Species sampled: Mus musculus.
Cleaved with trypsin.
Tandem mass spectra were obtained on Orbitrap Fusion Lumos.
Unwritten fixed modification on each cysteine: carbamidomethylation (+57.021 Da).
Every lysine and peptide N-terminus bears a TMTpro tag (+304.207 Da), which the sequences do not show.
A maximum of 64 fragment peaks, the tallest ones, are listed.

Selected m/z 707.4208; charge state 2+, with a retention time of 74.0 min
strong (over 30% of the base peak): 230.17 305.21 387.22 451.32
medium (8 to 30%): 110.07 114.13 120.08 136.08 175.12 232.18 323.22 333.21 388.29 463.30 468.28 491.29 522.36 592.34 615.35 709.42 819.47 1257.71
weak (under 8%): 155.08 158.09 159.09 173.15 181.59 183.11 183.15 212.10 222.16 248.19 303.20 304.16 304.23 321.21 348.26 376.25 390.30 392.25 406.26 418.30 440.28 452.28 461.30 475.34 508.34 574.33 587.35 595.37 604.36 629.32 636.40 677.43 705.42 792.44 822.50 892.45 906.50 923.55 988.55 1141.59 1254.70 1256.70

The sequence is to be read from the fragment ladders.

The precursor appears at m/z 707.4208 with charge 2+; its neutral mass is 1412.827 Da.

Beginning at water plus a proton (19.018), read the y ions from the C-terminus:
y1 451.32: +432.30 = K(+304.21)
y2 508.34: +57.02 = G
y3 595.37: +87.03 = S
y4 709.42: +114.05 = N
y5 822.50: +113.08 = L/I
y6 923.55: +101.05 = T
The whole peptide (MH+) lies 490.28 above the last y ion, matching W with the terminal +304.21

b ions in order from the N-terminus, measured from a proton (1.007):
b1 491.29: +490.28 = W with the terminal +304.21
b2 592.34: +101.05 = T
b3 705.42: +113.08 = L/I
b4 819.47: +114.05 = N
b5 906.50: +87.03 = S
From the final b ion to the full peptide (MH+, water subtracted): 489.32 = possibly G + K(+304.21) (order not shown)

With a calculated mass of 1412.827 Da, WTLNSGK is the matched peptide. Telling L from I takes more than these masses.

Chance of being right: 99%
Matched peaks: y1 = 451.32, y2 = 508.34, y3 = 595.37, y4 = 709.42, y5 = 822.50, y6 = 923.55, b1 = 491.29, b2 = 592.34, b3 = 705.42, b4 = 819.47, b5 = 906.50, b2-H2O = 574.33, a1 = 463.30, a3 = 677.43, W immonium = 159.09, intact tag = 305.21